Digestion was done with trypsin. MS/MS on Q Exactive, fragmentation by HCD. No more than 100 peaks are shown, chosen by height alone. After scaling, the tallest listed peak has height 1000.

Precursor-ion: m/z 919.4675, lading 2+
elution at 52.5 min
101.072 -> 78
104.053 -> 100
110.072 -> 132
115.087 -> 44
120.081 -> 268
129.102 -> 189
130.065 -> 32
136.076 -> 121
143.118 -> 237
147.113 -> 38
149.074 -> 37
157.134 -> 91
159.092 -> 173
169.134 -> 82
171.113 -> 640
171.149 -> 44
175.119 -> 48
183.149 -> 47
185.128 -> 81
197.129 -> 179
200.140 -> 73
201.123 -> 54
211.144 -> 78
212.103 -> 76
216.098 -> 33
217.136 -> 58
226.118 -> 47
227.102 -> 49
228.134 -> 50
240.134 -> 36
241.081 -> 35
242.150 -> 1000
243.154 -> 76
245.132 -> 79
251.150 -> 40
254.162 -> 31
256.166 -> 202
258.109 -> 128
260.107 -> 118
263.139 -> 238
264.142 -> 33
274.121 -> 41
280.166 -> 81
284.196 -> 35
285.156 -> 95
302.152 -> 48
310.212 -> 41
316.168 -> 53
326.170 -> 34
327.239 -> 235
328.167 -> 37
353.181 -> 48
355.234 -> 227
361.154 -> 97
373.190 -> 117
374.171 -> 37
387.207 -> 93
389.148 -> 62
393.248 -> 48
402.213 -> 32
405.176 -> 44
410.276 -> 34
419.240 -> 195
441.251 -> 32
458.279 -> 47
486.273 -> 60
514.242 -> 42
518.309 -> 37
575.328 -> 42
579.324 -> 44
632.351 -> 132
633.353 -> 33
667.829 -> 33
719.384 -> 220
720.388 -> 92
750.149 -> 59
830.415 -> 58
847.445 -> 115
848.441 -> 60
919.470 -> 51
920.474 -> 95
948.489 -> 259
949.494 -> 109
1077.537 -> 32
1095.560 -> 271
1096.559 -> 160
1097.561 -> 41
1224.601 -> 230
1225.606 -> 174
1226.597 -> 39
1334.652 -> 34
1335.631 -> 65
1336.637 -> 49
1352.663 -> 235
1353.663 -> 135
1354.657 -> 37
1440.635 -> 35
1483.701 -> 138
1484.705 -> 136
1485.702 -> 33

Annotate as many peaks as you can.
263.139 is y2 +PF, 419.240 is y3 +R, 518.309 is y4 +V, 575.328 is y5 +G, 632.351 is y6 +G, 719.384 is y7 +S, 847.445 is y8 +Q, 948.489 is y9 +T, 1095.560 is y10 +F, 1224.601 is y11 +E, 1352.663 is y12 +Q, 1483.701 is y13 +M, 171.113 is b2 +VA, 242.150 is b3 +A, 355.234 is b4 +L, 486.273 is b5 +M, 402.213 is y3-NH3, 830.415 is y8-NH3, 1334.652 is y12-H2O, 1335.631 is y12-NH3, 667.829 is y12-H2O²⁺, 143.118 is a2, 327.239 is a4, 458.279 is a5, 919.470 is p²⁺, 157.134 is internal-AL-CO, 185.128 is internal-AL, 216.098 is internal-QS, 217.136 is internal-LM-CO, 245.132 is internal-LM, 254.162 is internal-RP, 256.166 is internal-AAL, 258.109 is internal-QE, 260.107 is internal-MQ, 316.168 is internal-ALM, 373.190 is internal-LMQ, 387.207 is internal-AALM, 389.148 is internal-MQE, 405.176 is internal-QEF, 101.072 is imm. Q, 104.053 is imm. M, 120.081 is imm. F, 243.154 is b3 M+1, 264.142 is y2 M+1, 633.353 is y6 M+1, 720.388 is y7 M+1, 848.441 is y8 M+1, 949.494 is y9 M+1, 1096.559 is y10 M+1, 1097.561 is y10 M+2, 1225.606 is y11 M+1, 1336.637 is y12-NH3 M+1, 1353.663 is y12 M+1, 1354.657 is y12 M+2, 1484.705 is y13 M+1, 1485.702 is y13 M+2

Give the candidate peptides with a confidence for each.
1. VAALMQEFTQSGGVRPF, near certain

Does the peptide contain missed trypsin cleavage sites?
The peptide contains none.

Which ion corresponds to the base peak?
m/z 242.150: b3, the first 3 residues (VAA), charge 1+.

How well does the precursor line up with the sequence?
The calculated m/z comes out at 919.4669, for an error of +0.6 ppm.

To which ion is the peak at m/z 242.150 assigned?
The peak at m/z 242.150 belongs to b3, i.e. the first 3 residues (VAA), charge 1+.